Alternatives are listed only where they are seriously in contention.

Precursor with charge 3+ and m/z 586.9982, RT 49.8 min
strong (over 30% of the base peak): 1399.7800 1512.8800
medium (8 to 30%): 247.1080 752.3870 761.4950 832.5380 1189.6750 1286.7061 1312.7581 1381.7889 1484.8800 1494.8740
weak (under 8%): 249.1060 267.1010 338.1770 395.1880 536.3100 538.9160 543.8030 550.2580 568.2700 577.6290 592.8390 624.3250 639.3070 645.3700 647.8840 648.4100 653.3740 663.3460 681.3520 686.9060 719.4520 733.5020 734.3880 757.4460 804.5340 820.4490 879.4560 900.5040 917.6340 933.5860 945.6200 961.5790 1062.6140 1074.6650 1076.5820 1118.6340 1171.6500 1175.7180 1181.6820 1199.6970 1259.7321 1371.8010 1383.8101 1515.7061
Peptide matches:
#1 LSHTELAPLRAPLIPM - 0.99
Mods: none | Precursor mass error: -7.6 ppm | Explained intensity: 72% | Cleavages seen: 9 of 15 | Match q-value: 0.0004 | Protein: SPARC (SPARC, P09486) | Neutral mass: 1757.973 Da | Stretches of unproven order: L1-H3, T4-E5, P8-R10, P15-M16
Fragment assignments: {"y2": 247.1080, "b3": 338.1770, "b5-H2O": 550.2580, "b5": 568.2700, "internal PLRAPL": 648.4100, "b6-H2O": 663.3460, "b6": 681.3520, "b7-H2O": 734.3880, "b7": 752.3870, "b10": 1118.6340, "b11-H2O": 1171.6500, "b11": 1189.6750, "b12": 1286.7061, "a13": 1371.8010, "b13-H2O": 1381.7889, "b13": 1399.7800, "a14": 1484.8800, "b14-H2O": 1494.8740, "b14": 1512.8800}

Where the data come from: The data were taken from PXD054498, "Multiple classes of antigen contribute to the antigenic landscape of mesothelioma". Sample species: Homo sapiens. Experimental condition: material: pleural effusion cells; clinical group: epithelioid malignant pleural mesothelioma; extract: HLA class I peptides (W6/32 immunoprecipitation). No protease was used to prepare these peptides. The instrument used was Bruker Daltonics timsTOF series.